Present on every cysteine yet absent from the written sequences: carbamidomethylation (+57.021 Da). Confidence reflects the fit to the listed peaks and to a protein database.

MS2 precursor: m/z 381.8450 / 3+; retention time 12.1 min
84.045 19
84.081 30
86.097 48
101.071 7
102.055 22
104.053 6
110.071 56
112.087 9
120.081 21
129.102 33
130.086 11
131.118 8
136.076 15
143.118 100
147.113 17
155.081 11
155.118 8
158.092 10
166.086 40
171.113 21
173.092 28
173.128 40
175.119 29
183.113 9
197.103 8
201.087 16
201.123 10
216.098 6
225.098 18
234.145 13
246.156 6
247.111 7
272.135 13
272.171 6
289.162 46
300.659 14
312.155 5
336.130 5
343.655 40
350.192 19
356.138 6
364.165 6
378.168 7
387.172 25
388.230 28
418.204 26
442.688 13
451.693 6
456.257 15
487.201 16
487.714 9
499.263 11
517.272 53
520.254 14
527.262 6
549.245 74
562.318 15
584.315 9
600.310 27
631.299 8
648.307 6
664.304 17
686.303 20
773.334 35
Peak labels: {"175.12": "y1 +R", "289.16": "y2 +N", "418.20": "y3 +E", "549.25": "y4 +M", "686.30": "y5 +H", "343.66": "y5++", "773.33": "y6 +S", "387.17": "y6++", "451.69": "y7++ +E", "171.11": "b2 +AV", "158.09": "y1-NH3", "272.14": "y2-NH3", "378.17": "y6-H2O++", "442.69": "y7-H2O++", "143.12": "a2", "173.09": "internal AE-CO", "197.10": "internal SH-CO", "201.09": "internal AE", "225.10": "internal SH", "356.14": "internal SHM", "84.05": "Imm-E-H2O", "102.06": "Imm-E", "104.05": "Imm-M", "110.07": "Imm-H", "112.09": "Imm-R-NH3"}
Rank 1: AVAESHMENR
How sure: almost certain, 99%
Close rivals: none close
Modified residues: none; Theoretical neutral mass: 1142.5139 Da; Precursor error: -0.6 ppm; Explained intensity: 51%; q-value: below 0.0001; Measured neutral mass: 1142.513 Da; Residues whose order the peaks leave open: A1-V2

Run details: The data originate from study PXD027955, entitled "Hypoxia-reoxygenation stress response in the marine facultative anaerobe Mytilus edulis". Sample: Mytilus edulis. Experimental condition: material: digestive gland mitochondria; extract: phosphoprotein enrichment; treatment: hypoxia-reoxygenation (10 min anoxia, 15 min reoxygenation). The protease used was trypsin. Tandem mass spectra were obtained on Q Exactive.